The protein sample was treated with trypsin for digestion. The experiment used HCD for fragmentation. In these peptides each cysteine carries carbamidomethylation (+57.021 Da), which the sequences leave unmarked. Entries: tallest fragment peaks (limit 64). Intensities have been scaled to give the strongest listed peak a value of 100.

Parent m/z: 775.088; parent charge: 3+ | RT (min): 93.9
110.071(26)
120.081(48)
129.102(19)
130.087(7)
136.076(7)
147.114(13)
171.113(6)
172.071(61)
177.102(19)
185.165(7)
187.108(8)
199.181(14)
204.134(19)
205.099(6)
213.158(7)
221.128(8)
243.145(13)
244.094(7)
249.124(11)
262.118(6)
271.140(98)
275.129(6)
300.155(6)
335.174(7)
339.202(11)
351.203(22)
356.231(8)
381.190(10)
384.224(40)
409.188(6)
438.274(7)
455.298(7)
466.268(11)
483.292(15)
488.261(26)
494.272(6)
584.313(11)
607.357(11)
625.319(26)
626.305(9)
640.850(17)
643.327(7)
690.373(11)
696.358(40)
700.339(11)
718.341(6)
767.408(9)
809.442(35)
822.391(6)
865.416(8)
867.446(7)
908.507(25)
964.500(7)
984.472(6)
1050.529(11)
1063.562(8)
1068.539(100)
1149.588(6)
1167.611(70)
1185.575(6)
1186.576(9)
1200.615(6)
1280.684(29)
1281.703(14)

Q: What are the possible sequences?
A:
#1 ENFRLLGNVLVCVLAHHFGK: 99%

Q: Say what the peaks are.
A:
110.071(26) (imm. H)
120.081(48) (imm. F)
129.102(19) (y1-H2O)
130.087(7) (y1-NH3)
136.076(7) (?)
147.114(13) (y1)
171.113(6) (int LG)
172.071(61) (int GN)
177.102(19) (int FG-CO)
185.165(7) (int VL-CO)
187.108(8) (y2-NH3)
199.181(14) (?)
204.134(19) (y2)
205.099(6) (int FG)
213.158(7) (int VL)
221.128(8) (?)
243.145(13) (?)
244.094(7) (b2)
249.124(11) (?)
262.118(6) (int NF)
271.140(98) (int GNV)
275.129(6) (?)
300.155(6) (?)
335.174(7) (?)
339.202(11) (?)
351.203(22) (y3)
356.231(8) (?)
381.190(10) (?)
384.224(40) (int LGNV)
409.188(6) (?)
438.274(7) (?)
455.298(7) (?)
466.268(11) (?)
483.292(15) (?)
488.261(26) (y4)
494.272(6) (?)
584.313(11) (y10++)
607.357(11) (?)
625.319(26) (y5)
626.305(9) (?)
640.850(17) (y11++)
643.327(7) (b5-NH3)
690.373(11) (?)
696.358(40) (y6)
700.339(11) (?)
718.341(6) (?)
767.408(9) (y14-NH3++)
809.442(35) (y7)
822.391(6) (?)
865.416(8) (?)
867.446(7) (?)
908.507(25) (y8)
964.500(7) (?)
984.472(6) (?)
1050.529(11) (?)
1063.562(8) (?)
1068.539(100) (y9)
1149.588(6) (?)
1167.611(70) (y10)
1185.575(6) (?)
1186.576(9) (?)
1200.615(6) (?)
1280.684(29) (y11)
1281.703(14) (?)

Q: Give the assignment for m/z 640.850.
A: The m/z 640.850 peak is y11++, meaning the last 11 residues (LVCVLAHHFGK), charge 2+.

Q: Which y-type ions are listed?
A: y1, y2, y3, y4, y5, y6, y7, y8, y9, y10 and y11.

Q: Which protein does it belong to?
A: Hemoglobin subunit beta (HBB, P68871), residues 102 to 121.

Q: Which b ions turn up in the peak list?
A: b2.